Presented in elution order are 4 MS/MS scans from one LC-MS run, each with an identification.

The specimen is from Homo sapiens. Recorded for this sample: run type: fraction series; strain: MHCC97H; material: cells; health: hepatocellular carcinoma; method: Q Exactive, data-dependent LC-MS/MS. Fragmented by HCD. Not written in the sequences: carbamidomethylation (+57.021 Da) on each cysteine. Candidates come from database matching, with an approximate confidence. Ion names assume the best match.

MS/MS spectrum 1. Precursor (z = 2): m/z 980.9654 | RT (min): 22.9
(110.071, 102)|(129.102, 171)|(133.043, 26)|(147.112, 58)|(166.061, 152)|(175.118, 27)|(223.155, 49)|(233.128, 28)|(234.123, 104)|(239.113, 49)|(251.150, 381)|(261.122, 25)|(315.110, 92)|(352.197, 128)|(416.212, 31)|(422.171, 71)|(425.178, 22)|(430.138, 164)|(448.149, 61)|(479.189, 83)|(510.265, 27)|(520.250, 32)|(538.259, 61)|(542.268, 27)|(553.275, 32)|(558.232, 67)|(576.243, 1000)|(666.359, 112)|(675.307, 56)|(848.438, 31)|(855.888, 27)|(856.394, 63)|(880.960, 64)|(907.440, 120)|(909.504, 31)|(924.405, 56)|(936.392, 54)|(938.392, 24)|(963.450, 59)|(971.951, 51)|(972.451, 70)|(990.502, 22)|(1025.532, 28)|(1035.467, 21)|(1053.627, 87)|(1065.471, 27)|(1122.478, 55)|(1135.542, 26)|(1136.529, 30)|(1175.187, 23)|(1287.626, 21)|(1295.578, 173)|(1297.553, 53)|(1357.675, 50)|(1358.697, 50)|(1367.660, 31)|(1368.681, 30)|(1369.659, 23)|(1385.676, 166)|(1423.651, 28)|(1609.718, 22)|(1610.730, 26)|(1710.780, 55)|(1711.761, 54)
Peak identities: y1 +K at 147.112; y3 +CD at 422.171; y4 +G at 479.189; y5 +P at 576.243; y6 +V at 675.307; y8 +CT at 936.392; y9 +V at 1035.467; y11 +PY at 1295.578; y12 +K at 1423.651; y14 +GE at 1609.718; y15 +T at 1710.780; y15(2+) at 855.888; b2 +IH at 251.150; b3 +T at 352.197; b5 +GE at 538.259; b6 +K at 666.359; b9 +PYV at 1025.532; b12 +CTV at 1385.676; y1-18 at 129.102; y5-18 at 558.232; b5-18 at 520.250; b12-18 at 1367.660; b12-17 at 1368.681; a2 at 223.155; a5 at 510.265; precursor-18(2+) at 971.951; precursor-17(2+) at 972.451; PY-28 internal at 233.128; HT internal at 239.113; PY internal at 261.122; PGC internal at 315.110; TGEK internal at 416.212; HTGE internal at 425.178; PGCD internal at 430.138; immonium H at 110.071; immonium C(cam) at 133.043; y14 iso1 at 1610.730
Likeliest peptide: IHTGEKPYVCTVPGCDK
How sure: 0.99
Modified residues: only the fixed ones

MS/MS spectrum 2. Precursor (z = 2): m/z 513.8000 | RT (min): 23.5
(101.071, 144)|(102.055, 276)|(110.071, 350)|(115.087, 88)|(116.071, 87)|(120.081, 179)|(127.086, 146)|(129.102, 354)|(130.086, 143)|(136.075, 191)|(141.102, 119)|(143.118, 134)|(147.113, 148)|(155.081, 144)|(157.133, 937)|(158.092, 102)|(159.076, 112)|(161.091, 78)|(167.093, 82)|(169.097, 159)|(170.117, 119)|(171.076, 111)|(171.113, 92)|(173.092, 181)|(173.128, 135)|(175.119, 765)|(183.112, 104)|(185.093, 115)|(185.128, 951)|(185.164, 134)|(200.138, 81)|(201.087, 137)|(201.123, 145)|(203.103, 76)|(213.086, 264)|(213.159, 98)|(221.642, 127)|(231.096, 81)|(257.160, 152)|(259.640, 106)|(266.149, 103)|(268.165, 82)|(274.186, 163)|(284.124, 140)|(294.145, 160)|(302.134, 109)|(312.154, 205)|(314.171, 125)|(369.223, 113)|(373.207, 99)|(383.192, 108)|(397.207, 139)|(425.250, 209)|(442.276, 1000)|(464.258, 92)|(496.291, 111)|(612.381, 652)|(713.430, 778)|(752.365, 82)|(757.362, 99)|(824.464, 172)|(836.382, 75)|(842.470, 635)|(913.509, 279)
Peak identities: y1 +R at 175.119; y2 +V at 274.186; y4 +PA at 442.276; y5(2+) +A at 257.160; y6 +V at 612.381; y7 +T at 713.430; y8 +E at 842.470; y9 +A at 913.509; b2 +LA at 185.128; b3 +E at 314.171; y1-17 at 158.092; y4-17 at 425.250; y5-17 at 496.291; y8-18 at 824.464; b4-18 at 397.207; a2 at 157.133; AP-28 internal at 141.102; VA-28 internal at 143.118; AP internal at 169.097; VA internal at 171.113; AE-28 internal at 173.092; TV-28 internal at 173.128; TV-18 internal at 183.112; AE internal at 201.087; TV internal at 201.123; ET-28 internal at 203.103; ET-18 internal at 213.086; ET internal at 231.096; VAP internal at 268.165; AET-18 internal at 284.124; AET internal at 302.134; immonium E at 102.055
Likeliest peptide: LAETVAPAVR
How sure: 0.99
Modified residues: none

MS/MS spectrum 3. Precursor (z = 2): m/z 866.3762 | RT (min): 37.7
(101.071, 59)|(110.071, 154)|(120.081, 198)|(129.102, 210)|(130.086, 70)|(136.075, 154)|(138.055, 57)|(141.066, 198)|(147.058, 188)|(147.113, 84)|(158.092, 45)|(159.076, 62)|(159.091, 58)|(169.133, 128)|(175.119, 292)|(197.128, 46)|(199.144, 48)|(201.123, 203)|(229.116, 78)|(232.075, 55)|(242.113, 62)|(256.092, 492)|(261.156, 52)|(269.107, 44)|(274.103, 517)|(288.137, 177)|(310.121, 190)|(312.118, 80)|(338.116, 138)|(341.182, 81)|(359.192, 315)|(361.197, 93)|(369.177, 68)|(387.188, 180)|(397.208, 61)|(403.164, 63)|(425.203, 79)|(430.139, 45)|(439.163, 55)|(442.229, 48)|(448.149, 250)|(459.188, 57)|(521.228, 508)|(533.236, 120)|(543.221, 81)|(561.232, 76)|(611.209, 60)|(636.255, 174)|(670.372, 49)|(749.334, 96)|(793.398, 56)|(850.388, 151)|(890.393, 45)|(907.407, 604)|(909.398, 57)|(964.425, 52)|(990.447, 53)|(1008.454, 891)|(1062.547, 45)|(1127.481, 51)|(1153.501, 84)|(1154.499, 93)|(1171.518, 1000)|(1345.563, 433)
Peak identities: y1 +R at 175.119; y2 +W at 361.197; y3 +C at 521.228; y4 +D at 636.255; y5 +L at 749.334; y6 +T at 850.388; y7 +G at 907.407; y8 +T at 1008.454; y9 +Y at 1171.518; b5 at 561.232; y1-17 at 158.092; y8-18 at 990.447; y9-18 at 1153.501; y9-17 at 1154.499; b5-18 at 543.221; a5 at 533.236; TG-18 internal at 141.066; TG internal at 159.076; DI-28 internal at 201.123; DI internal at 229.116; GTLD internal at 387.188; immonium Y at 136.075; immonium W at 159.091
Likeliest peptide: [+43.0058]-GTDIMYTGTLDCWR
How sure: 0.85
Alternative assignments: [+43.0058]-GTDMIYTGTLDCWR (0.15)
The peaks leave doubt about the order of one residue pair.
Modified residues: carbamylation on the N-terminus

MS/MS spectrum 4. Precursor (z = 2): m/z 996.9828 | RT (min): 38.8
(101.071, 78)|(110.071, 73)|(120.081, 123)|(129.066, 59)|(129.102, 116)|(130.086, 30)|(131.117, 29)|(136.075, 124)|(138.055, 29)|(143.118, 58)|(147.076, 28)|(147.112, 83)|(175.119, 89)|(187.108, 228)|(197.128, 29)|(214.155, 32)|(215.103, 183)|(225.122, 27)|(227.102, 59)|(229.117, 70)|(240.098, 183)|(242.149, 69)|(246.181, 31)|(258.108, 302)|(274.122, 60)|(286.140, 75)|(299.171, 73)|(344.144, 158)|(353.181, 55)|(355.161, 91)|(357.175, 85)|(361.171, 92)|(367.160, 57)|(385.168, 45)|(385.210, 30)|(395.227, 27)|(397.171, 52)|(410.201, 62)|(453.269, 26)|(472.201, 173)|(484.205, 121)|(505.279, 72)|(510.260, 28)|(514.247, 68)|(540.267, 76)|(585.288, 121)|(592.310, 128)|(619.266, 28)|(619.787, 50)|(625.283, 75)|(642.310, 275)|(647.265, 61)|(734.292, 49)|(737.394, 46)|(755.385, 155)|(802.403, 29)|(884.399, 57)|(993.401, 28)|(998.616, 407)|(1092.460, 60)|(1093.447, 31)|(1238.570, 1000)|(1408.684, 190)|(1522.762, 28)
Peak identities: y1 +K at 147.112; y2 +V at 246.181; y4 +CV at 505.279; y5 +S at 592.310; y10(2+) at 619.787; y12 +GI at 1408.684; b2 +DV at 215.103; b3 +E at 344.144; b4 +Q at 472.201; b5 +L at 585.288; b6 +G at 642.310; b7 +I at 755.385; b11 at 1238.570; y1-18 at 129.102; y1-17 at 130.086; b6-17 at 625.283; b7-18 at 737.394; a2 at 187.108; QL-28 internal at 214.155; PE internal at 227.102; VE internal at 229.117; EQ-18 internal at 240.098; QL internal at 242.149; EQ internal at 258.108; QLG internal at 299.171; PEQ internal at 355.161; VEQ internal at 357.175; PEQE internal at 484.205; PEQEY internal at 647.265; PEQEYS internal at 734.292; immonium Q at 101.071; immonium Y at 136.075
Likeliest peptide: DVEQLGIPEQEYSCVVK
How sure: 0.99
Modified residues: only the fixed ones